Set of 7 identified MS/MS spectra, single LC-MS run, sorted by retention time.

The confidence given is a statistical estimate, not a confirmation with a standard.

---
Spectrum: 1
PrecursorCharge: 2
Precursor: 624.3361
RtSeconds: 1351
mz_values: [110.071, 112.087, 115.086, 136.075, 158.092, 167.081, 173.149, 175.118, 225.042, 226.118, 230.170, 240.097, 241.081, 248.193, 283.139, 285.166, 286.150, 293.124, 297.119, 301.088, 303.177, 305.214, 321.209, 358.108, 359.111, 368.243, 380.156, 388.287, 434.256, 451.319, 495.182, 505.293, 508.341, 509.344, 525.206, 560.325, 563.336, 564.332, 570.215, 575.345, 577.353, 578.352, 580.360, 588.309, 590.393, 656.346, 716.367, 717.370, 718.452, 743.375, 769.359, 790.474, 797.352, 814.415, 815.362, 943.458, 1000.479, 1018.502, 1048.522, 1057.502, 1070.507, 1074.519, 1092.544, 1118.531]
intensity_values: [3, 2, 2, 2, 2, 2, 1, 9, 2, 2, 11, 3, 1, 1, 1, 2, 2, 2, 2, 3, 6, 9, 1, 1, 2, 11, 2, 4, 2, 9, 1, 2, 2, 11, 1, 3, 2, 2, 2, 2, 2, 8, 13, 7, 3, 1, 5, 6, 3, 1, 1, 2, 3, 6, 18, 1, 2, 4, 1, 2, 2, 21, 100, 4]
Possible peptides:
#1 [TMTpro]-EASPAGGAQR (confidence 0.90)
Calculated monoisotopic mass: 1246.6591 Da
Neutral mass: 1246.658 Da
Interpreted peaks: imm(R-NH3) at 112.087; y1-NH3 at 158.092; y1 at 175.118; y2-H2O at 285.166; y2-NH3 at 286.150; y2 at 303.177; tag ion at 305.214; b1 at 434.256; b2 at 505.293; a3 at 564.332; y7 at 656.346; y8 at 743.375; y9 at 814.415

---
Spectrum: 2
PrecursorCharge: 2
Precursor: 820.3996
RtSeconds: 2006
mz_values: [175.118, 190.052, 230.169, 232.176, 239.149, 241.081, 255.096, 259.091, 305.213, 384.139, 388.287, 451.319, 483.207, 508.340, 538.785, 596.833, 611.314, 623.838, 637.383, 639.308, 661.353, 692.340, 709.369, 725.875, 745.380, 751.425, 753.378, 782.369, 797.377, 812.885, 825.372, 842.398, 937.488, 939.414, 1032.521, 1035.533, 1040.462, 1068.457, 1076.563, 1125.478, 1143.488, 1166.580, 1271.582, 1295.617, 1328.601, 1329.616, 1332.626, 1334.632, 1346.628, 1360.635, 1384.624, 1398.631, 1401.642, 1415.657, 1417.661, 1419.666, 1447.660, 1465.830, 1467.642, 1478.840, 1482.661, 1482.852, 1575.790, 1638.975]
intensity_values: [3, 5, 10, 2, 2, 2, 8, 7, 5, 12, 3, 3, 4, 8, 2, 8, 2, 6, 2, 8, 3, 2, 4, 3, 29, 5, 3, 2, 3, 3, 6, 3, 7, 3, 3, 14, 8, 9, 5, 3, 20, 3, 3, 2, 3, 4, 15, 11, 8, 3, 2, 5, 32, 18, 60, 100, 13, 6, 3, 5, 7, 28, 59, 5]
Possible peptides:
#1 [Acetyl]-M[Oxidation]EEVRGENEGK[TMTpro] (confidence 0.90)
Calculated monoisotopic mass: 1638.7844 Da
Neutral mass: 1638.785 Da
Interpreted peaks: b1 at 190.052; b2-CH4SO at 255.096; tag ion at 305.213; b3-CH4SO at 384.139; y1 at 451.319; b4-CH4SO at 483.207; y2 at 508.340; y7-NH3^2 at 538.785; y8^2 at 596.833; y3 at 637.383; b5-CH4SO at 639.308; y9^2 at 661.353; y10^2 at 725.875; y4 at 751.425; b7-CH4SO at 825.372; y6 at 937.488; b8-CH4SO at 939.414; b9-CH4SO at 1068.457; y7-NH3 at 1076.563; b10-CH4SO at 1125.478

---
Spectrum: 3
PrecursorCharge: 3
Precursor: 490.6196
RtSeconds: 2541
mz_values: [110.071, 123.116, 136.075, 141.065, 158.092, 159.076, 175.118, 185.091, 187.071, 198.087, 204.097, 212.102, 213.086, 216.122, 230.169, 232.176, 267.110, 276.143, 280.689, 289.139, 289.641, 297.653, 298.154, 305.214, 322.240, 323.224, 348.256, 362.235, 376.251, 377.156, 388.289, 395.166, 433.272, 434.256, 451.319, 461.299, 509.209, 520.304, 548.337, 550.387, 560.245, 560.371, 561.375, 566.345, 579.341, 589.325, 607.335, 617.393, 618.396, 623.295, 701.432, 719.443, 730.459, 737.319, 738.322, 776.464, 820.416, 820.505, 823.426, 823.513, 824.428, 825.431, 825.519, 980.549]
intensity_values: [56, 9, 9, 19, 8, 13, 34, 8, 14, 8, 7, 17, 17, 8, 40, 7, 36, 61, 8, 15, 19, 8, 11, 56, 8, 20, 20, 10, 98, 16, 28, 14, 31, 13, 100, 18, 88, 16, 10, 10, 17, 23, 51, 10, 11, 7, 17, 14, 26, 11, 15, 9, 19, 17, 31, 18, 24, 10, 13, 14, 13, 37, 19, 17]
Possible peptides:
#1 [TMTpro]-QSSPDTVK[TMTpro] (confidence 0.90)
Calculated monoisotopic mass: 1468.8383 Da
From protein: Collagen alpha-3(VI) chain (Col6a3, E9PWQ3)
Neutral mass: 1468.837 Da
Interpreted peaks: tag ion at 305.214; b1 at 433.272; y1 at 451.319; b2 at 520.304; y2 at 550.387; a3 at 579.341; b3-H2O at 589.325; b3 at 607.335

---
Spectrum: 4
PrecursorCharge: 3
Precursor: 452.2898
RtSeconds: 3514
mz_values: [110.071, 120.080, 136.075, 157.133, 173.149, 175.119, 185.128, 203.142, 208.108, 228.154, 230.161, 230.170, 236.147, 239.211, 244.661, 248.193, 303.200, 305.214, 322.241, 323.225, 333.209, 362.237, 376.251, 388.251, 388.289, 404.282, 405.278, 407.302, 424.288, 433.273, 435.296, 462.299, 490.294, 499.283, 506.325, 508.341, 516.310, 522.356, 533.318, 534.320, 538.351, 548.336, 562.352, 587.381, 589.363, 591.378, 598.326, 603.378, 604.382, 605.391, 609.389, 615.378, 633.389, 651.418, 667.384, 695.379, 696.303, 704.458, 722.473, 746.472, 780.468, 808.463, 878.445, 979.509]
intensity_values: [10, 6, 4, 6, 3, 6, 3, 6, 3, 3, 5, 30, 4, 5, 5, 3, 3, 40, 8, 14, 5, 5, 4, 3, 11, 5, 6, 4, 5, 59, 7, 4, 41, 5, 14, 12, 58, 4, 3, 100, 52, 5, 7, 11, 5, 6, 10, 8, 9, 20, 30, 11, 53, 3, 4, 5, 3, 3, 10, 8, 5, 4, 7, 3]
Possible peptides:
#1 [TMTpro]-QTVLASK[TMTpro] (confidence 0.95)
Calculated monoisotopic mass: 1353.8477 Da
From protein: Eukaryotic translation initiation factor 3 subunit C (Eif3c, Q8R1B4)
Neutral mass: 1353.848 Da
Interpreted peaks: internal LA-CO at 157.133; internal LA at 185.128; tag ion at 305.214; a1 at 405.278; b1 at 433.273; a2 at 506.325; b2-H2O at 516.310; b2 at 534.320; y2 at 538.351; y3-H2O at 591.378; a3 at 605.391; y3 at 609.389; b3-H2O at 615.378; b3 at 633.389; y4-H2O at 704.458; y4 at 722.473; b4 at 746.472

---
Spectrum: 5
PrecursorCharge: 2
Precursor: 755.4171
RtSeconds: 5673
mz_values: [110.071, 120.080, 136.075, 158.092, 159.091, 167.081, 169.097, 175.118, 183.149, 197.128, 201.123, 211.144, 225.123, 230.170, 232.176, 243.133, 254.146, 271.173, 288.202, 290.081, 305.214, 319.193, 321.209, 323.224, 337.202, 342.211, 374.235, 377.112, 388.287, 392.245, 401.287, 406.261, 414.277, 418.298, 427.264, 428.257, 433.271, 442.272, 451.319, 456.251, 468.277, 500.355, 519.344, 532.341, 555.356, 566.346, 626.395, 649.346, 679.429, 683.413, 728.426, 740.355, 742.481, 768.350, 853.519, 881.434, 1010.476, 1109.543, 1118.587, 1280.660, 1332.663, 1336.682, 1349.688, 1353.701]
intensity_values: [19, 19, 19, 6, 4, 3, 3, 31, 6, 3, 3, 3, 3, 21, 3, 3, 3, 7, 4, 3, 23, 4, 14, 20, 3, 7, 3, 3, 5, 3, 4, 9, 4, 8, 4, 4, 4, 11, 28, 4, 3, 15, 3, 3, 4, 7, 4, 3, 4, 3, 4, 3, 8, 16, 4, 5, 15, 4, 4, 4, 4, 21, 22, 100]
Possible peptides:
#1 [TMTpro]-SSC[Carbamidomethyl]ELEVLLR (confidence 0.99)
Calculated monoisotopic mass: 1508.8193 Da
From protein: TRIO and F-actin-binding protein (Triobp, Q99KW3)
Neutral mass: 1508.820 Da
Interpreted peaks: y1-NH3 at 158.092; y1 at 175.118; y2-NH3 at 271.173; y2 at 288.202; tag ion at 305.214; internal SC[Carbamidomethyl]E at 377.112; b1 at 392.245; y3 at 401.287; y7-H2O^2 at 427.264; y4 at 500.355; a4 at 740.355; y6 at 742.481; b4 at 768.350; y7-H2O at 853.519; b5 at 881.434; b6 at 1010.476; b7 at 1109.543; y9 at 1118.587

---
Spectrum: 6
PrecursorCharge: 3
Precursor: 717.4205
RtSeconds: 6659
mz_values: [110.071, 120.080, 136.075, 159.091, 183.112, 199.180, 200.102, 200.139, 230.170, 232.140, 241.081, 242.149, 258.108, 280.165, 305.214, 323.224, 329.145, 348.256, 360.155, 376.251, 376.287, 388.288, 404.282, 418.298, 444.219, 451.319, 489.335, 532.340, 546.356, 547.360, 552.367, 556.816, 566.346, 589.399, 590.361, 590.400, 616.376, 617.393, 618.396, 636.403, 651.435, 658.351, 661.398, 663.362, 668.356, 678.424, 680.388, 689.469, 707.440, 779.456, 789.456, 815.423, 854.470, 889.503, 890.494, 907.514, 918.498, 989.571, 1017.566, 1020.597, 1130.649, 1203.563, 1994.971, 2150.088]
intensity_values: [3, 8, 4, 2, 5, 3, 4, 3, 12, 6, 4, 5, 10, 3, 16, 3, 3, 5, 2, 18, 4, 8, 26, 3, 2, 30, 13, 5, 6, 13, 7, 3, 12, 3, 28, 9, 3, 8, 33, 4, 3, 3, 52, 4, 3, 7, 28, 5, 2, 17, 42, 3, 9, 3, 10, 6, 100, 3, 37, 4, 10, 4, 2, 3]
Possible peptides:
#1 [TMTpro]-VWAQEVLLQVNDK[TMTpro] (confidence 0.99)
Calculated monoisotopic mass: 2149.2392 Da
From protein: Epidermal growth factor receptor kinase substrate 8-like protein 2 (Eps8l2, Q99K30)
Neutral mass: 2149.240 Da
Interpreted peaks: imm(W) at 159.091; internal AQ at 200.102; internal LQ at 242.149; internal QE at 258.108; tag ion at 305.214; internal AQE at 329.145; a1 at 376.287; b1 at 404.282; y1 at 451.319; y2 at 566.346; b2 at 590.361; b3 at 661.398; y3-NH3 at 663.362; y3 at 680.388; y4 at 779.456; b4 at 789.456; y5-H2O at 889.503; y5-NH3 at 890.494; y5 at 907.514; b5 at 918.498; a6 at 989.571; b6 at 1017.566; y6 at 1020.597; b7 at 1130.649

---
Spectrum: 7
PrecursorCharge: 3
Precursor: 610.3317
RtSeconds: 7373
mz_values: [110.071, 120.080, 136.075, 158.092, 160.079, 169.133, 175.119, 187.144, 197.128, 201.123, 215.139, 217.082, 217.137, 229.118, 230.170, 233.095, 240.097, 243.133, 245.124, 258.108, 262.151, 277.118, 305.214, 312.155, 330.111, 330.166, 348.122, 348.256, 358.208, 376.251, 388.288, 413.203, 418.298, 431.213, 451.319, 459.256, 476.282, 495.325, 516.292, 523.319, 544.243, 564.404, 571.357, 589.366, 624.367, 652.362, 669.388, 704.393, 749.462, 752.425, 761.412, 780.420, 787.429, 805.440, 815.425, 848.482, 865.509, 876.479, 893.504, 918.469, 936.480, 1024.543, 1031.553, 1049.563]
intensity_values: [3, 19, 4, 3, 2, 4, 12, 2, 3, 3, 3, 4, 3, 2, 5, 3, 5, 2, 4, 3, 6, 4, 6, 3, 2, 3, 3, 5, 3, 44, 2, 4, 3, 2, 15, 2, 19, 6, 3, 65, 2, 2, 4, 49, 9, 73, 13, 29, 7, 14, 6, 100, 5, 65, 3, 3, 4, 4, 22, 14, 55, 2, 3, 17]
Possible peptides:
#1 [TMTpro]-AFEQLMTDLTLSR (confidence 0.99)
Calculated monoisotopic mass: 1827.9725 Da
From protein: CREB-regulated transcription coactivator 3 (Crtc3, Q91X84)
Neutral mass: 1827.973 Da
Interpreted peaks: imm(F) at 120.080; y1-NH3 at 158.092; y1 at 175.119; internal LT-CO at 187.144; internal LT-H2O at 197.128; internal LS at 201.123; internal LT at 215.139; internal TD at 217.082; internal DL at 229.118; internal MT at 233.095; internal EQ-H2O at 240.097; y2-NH3 at 245.124; internal EQ at 258.108; y2 at 262.151; internal FE at 277.118; tag ion at 305.214; internal TDL-H2O at 312.155; internal MTD-H2O at 330.111; internal TDL at 330.166; internal MTD at 348.122; a1 at 348.256; y3-NH3 at 358.208; b1 at 376.251; internal TDLT at 431.213; y4-NH3 at 459.256; y4 at 476.282; a2 at 495.325; b2 at 523.319; y5-H2O at 571.357; y5 at 589.366; a3 at 624.367; b3 at 652.362; y6 at 704.393; a4 at 752.425; b4 at 780.420; y7-H2O at 787.429; y7 at 805.440; a5 at 865.509; b5-NH3 at 876.479; b5 at 893.504; y8-H2O at 918.469; y8 at 936.480; b6 at 1024.543; y9-H2O at 1031.553; y9 at 1049.563

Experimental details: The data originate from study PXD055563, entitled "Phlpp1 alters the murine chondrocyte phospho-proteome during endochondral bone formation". The sample is from Mus musculus. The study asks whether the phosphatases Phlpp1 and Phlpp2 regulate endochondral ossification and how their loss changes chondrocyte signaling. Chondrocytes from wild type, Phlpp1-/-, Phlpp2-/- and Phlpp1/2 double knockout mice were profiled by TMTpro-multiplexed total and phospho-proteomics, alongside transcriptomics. The digestion used trypsin. Spectra were acquired on Orbitrap Fusion Lumos.